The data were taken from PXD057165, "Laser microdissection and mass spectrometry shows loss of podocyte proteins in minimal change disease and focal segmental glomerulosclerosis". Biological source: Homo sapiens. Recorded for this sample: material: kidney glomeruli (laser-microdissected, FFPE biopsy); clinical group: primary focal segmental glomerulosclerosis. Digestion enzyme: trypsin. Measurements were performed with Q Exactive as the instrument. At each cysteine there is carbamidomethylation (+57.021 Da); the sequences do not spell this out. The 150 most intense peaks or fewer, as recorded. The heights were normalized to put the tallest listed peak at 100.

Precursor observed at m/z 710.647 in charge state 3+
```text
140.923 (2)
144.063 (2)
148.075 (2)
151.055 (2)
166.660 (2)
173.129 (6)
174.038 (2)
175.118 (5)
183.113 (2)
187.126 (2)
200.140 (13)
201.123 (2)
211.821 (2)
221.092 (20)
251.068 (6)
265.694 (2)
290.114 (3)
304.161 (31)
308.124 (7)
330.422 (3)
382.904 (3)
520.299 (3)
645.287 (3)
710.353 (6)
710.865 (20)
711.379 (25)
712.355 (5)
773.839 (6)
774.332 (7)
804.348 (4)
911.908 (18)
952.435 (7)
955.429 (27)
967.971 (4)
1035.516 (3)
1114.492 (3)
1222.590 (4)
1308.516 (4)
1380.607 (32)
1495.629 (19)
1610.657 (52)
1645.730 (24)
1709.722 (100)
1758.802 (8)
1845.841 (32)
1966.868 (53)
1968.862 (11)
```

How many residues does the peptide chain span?
Residues: 18.

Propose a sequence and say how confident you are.
  YGSIVDDERLSAEEM[Oxidation]DER, 0.99

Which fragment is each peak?
int(SI-CO)	173.129
y1	175.118
int(SI-H2O)	183.113
int(SI)	201.123
b2	221.092
b3-H2O	290.114
y2	304.161
b3	308.124
y15++	911.908
y16++	955.429
y11	1380.607
y12	1495.629
y13	1610.657
y14-CH4SO	1645.730
y14	1709.722
y15-CH4SO	1758.802
y16-CH4SO	1845.841
y17	1966.868